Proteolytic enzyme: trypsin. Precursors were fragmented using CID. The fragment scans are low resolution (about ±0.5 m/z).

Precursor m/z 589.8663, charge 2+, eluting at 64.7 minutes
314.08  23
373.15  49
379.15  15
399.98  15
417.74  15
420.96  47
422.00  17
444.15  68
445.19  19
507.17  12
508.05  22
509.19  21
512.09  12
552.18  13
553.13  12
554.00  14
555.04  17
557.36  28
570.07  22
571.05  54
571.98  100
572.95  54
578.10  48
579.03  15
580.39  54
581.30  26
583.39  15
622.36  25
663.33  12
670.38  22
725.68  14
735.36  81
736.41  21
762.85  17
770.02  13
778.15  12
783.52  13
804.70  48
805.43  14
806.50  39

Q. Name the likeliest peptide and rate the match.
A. NPLAIILAPTR (99%)

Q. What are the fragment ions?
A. 373.15 is y3 | 444.15 is y4 | 557.36 is y5 | 670.38 is y6 | 783.52 is y7 | 622.36 is b6 | 735.36 is b7 | 806.50 is b8 | 379.15 is b4-17 | 445.19 is y4 13C | 736.41 is b7 13C

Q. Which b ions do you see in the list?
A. b6, b7 and b8.

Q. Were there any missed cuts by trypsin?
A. Count: 0.